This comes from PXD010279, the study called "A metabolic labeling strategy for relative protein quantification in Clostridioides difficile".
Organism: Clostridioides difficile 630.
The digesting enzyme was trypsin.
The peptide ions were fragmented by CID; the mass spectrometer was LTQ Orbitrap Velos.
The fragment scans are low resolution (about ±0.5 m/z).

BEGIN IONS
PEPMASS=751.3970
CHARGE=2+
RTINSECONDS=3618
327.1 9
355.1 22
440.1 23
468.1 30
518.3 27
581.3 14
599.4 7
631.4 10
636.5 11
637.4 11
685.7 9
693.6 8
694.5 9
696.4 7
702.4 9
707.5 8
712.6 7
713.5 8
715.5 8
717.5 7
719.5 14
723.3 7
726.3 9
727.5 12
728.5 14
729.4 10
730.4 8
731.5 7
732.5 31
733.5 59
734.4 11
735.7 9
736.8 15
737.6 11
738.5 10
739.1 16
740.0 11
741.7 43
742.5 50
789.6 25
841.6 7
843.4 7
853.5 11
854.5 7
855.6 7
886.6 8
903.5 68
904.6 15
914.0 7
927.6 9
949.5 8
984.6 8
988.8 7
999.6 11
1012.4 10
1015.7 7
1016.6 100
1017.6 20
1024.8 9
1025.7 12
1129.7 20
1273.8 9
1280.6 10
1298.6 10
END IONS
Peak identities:
- y5, 518.3
- y6 +L, 631.4
- y7 +A, 702.4
- y8 +S, 789.6
- y9 +N, 903.5
- y10 +L, 1016.6
- y11 +I, 1129.7
- b6, 599.4
- b10, 984.6
- b13 +SQV, 1298.6
- y10-17, 999.6
- b4-18, 355.1
- b5-18, 468.1
- b6-18, 581.3
- b7-17, 696.4
- b9-18, 853.5
- b13-18, 1280.6
- a9, 843.4
- parent-18^2, 742.5
- y9 isotope, 904.6
- y10 isotope, 1017.6
Plausible peptides:
#1 EN[Deamidated]GAILNSALSQVGK, probability 95%
Intensity explained: 48%; Backbone bonds with an ion: 8 of 14; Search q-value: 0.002; Precursor neutral mass: 1500.779 Da; Stretches of unproven order: E1-A4, S11-V13, G14-K15